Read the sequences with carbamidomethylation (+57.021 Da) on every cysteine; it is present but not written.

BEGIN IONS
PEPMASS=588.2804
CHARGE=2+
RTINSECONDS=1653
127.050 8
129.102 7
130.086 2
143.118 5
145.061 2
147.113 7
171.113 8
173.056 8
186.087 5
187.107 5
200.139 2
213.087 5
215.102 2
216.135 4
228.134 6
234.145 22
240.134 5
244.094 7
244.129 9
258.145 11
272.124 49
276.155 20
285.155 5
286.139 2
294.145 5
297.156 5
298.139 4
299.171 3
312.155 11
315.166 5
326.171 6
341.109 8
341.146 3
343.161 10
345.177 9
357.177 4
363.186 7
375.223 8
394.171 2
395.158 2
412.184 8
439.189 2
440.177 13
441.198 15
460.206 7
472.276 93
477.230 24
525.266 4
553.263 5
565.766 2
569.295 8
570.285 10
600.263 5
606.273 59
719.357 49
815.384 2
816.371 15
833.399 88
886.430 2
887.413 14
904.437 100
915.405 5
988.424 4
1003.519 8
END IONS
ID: GDVANLENESK
Confidence: near certain, 99%
Mass error: -0.3 ppm; Intensity explained: 70%; Bonds covered: 9 of 10; From protein: G protein-activated inward rectifier potassium channel 2 (KCNJ6, P48051); Location: 412-422; Organism: Homo sapiens; Precursor neutral mass: 1174.546 Da
Peak assignments:
129.102  y1-H2O
130.086  y1-NH3
143.118  int VA-CO
145.061  a2
147.113  y1
171.113  int VA
173.056  b2
186.087  int AN
187.107  int DV-CO
200.139  int NL-CO
215.102  int DV
216.135  y2-H2O
228.134  int NL
234.145  y2
244.094  int EN
244.129  a3
272.124  b3
285.155  int VAN
286.139  int DVA
299.171  int ANL
315.166  a4
343.161  b4
345.177  y3-H2O
357.177  int NLE
363.186  y3
439.189  b5-H2O
440.177  b5-NH3
460.206  y4-NH3
477.230  y4
553.263  b6-NH3
570.285  b6
606.273  y5
719.357  y6
815.384  y7-H2O
816.371  y7-NH3
833.399  y7
886.430  y8-H2O
887.413  y8-NH3
904.437  y8

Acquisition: Source organism: Homo sapiens. Fragmented using HCD.